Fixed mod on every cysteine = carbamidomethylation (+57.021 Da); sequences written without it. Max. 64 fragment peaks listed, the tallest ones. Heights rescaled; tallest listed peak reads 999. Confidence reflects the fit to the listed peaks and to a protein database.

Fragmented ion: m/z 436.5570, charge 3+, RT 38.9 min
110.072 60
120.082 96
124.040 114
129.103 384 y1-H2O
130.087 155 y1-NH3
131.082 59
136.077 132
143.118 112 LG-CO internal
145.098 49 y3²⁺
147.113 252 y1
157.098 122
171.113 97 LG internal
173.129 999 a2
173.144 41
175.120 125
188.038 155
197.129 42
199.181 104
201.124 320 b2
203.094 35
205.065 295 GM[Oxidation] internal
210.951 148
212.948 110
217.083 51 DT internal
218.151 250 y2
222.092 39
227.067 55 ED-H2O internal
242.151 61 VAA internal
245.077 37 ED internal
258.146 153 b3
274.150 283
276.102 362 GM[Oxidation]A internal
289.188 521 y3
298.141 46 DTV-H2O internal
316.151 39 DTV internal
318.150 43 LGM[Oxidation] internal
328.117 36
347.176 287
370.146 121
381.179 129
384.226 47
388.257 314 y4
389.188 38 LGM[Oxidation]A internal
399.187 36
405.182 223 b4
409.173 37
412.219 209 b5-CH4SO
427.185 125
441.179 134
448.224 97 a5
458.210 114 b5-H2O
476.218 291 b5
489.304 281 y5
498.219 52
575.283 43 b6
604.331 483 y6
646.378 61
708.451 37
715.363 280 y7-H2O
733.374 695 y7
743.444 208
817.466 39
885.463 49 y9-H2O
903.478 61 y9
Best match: SLGM[Oxidation]AVEDTVAAK [very high]
Formula: C54H94N14O21S | Monoisotopic mass: 1306.6439 Da | Precursor mass error: +4.0 ppm | Species: Homo sapiens | Precursor neutral mass: 1306.649 Da | Order taken from the database: S1-L2

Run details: Origin (species): Homo sapiens. Peptides were produced with trypsin as the protease. Peptides were fragmented with HCD.